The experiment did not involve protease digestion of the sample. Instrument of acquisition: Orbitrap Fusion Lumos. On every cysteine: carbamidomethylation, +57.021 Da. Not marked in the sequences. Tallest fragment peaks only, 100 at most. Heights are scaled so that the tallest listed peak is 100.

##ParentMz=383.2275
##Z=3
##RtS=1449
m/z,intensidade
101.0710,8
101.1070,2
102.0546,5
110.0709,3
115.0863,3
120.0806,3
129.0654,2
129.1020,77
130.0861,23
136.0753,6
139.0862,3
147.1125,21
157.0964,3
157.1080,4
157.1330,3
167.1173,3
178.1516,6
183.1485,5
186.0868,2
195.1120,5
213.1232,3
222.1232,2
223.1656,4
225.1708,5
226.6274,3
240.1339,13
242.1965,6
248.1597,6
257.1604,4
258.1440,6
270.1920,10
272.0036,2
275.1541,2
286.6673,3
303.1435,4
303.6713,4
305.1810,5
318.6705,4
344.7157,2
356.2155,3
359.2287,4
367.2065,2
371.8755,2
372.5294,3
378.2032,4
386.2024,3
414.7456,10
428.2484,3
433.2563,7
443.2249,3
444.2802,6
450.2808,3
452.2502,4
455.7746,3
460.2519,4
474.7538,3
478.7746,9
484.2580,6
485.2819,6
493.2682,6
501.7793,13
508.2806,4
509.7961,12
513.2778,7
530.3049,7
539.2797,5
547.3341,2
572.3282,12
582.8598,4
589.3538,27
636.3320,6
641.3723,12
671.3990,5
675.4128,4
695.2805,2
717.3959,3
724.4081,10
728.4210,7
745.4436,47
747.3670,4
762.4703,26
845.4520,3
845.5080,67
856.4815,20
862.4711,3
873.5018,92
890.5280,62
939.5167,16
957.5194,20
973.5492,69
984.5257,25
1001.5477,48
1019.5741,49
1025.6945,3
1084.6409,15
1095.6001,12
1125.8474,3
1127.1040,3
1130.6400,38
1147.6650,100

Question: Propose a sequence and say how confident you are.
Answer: RIYRVGQQK (99%)

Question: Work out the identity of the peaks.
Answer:
Q immonium: 101.0710
K immonium: 101.1070
y1-H2O+: 129.1020
y1-NH3+: 130.0861
Y immonium: 136.0753
y1+: 147.1125
a2+: 242.1965
y2-H2O+: 257.1604
y2-NH3+: 258.1440
b2+: 270.1920
b4-NH3++: 286.6673
b5++: 344.7157
y3-NH3+: 386.2024
b7-H2O++: 428.2484
b3+: 433.2563
y4-NH3+: 443.2249
y4+: 460.2519
b4-NH3+: 572.3282
b4+: 589.3538
b5-NH3+: 671.3990
b6-NH3+: 728.4210
b6+: 745.4436
a7+: 845.5080
b7-NH3+: 856.4815
b7+: 873.5018
b8-NH3+: 984.5257
b8+: 1001.5477
parent+: 1147.6650

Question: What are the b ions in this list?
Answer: b2, b3, b4, b5, b6, b7 and b8.